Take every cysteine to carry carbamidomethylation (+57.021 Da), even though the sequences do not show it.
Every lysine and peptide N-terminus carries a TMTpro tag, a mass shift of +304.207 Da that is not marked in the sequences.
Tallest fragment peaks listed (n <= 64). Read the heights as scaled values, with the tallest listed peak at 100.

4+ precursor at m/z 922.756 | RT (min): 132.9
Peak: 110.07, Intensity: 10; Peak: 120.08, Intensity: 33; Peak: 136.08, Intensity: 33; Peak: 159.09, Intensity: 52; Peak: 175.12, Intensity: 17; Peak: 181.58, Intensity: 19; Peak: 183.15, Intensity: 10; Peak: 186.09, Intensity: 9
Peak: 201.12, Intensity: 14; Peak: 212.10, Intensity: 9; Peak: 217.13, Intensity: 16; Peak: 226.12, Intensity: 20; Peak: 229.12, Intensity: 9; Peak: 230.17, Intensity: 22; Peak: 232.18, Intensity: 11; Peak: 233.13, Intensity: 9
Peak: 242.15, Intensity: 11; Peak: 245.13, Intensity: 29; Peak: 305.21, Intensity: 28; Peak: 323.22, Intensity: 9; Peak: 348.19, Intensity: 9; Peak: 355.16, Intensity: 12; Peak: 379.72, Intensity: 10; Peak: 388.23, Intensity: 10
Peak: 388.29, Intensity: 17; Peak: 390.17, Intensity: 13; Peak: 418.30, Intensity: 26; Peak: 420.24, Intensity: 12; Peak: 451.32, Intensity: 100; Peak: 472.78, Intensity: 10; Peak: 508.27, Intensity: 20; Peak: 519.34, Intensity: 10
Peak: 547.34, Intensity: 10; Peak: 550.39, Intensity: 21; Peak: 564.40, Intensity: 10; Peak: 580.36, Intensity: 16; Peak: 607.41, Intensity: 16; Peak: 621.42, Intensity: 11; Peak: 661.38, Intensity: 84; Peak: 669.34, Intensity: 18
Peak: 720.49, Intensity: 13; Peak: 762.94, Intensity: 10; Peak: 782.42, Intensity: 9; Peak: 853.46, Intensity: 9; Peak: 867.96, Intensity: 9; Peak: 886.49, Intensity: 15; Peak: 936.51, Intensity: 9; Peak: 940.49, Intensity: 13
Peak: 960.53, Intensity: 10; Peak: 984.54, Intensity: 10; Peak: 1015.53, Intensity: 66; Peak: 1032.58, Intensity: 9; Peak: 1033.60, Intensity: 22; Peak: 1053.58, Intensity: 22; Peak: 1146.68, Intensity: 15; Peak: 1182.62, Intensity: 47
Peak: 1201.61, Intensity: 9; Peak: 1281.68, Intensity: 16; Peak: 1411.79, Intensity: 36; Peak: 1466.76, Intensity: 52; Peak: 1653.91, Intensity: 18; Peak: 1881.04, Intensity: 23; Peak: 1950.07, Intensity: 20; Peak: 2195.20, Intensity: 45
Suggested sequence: EEDTSLKLENLSLNPYEGLLLQFPFVA [weak, 60%]
Neutral mass: 3686.995 Da
Ion assignments: 2195.20 b14, 1411.79 b7, 120.08 imm(F), 136.08 imm(Y), 305.21 whole tag, 1881.04 b11, 1950.07 b12-H2O, 1653.91 b9, 762.94 b8^2, 984.54 b12^2

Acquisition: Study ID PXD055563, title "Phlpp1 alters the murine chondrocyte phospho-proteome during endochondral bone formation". Sample: Mus musculus. Sample details: material: chondrocytes; extract: total protein (unenriched); fraction: 09. Digestion was done with trypsin. Analysis was carried out on Orbitrap Fusion Lumos.